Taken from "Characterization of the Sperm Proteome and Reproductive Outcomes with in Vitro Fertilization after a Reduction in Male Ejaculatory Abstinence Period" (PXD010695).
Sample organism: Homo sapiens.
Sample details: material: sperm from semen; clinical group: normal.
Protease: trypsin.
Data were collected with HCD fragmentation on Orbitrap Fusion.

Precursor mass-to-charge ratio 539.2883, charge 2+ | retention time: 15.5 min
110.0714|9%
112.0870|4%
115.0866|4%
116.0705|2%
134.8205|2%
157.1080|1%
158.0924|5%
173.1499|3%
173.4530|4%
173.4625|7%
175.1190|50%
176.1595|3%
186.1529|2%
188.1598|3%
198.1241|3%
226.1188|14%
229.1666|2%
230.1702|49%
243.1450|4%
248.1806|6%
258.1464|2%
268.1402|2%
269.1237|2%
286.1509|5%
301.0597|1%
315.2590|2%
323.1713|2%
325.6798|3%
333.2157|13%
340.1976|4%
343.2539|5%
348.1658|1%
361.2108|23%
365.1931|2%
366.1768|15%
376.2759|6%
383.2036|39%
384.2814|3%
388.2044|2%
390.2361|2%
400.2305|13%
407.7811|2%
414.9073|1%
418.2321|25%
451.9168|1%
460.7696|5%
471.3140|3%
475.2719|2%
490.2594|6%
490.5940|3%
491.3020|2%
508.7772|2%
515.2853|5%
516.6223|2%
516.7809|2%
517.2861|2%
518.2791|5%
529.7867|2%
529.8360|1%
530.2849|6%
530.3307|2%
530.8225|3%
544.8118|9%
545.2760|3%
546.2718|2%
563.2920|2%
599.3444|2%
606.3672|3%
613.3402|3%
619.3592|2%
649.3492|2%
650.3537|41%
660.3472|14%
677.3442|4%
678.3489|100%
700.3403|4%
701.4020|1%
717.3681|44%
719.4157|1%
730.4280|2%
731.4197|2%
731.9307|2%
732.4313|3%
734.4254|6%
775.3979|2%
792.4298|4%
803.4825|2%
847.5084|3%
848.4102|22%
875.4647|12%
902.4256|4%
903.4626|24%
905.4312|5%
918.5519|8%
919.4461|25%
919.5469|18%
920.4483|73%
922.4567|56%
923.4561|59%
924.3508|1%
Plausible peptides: {"[TMT6plex]-MGPYPQR": "almost certain"}
Calculated mass: 1076.5640 Da | Precursor error: -1.8 ppm | Share of listed intensity explained: 50% | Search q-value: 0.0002 | Protein's organism: Homo sapiens | Residues whose order the peaks leave open: none
Ions assigned:
  112.0870 Imm-R-NH3
  157.1080 y1-H2O
  158.0924 y1-NH3
  175.1190 y1
  230.1702 intact tag
  286.1509 y2-NH3
  333.2157 a1
  361.2108 b1
  383.2036 y3-NH3
  390.2361 a2
  400.2305 y3
  418.2321 b2
  515.2853 b3
  530.2849 precursor-H2O^2
  546.2718 y4-NH3
  563.2920 y4
  650.3537 a4
  660.3472 y5
  678.3489 b4
  700.3403 y6-NH3
  717.3681 y6
  775.3979 b5
  875.4647 a6
  903.4626 b6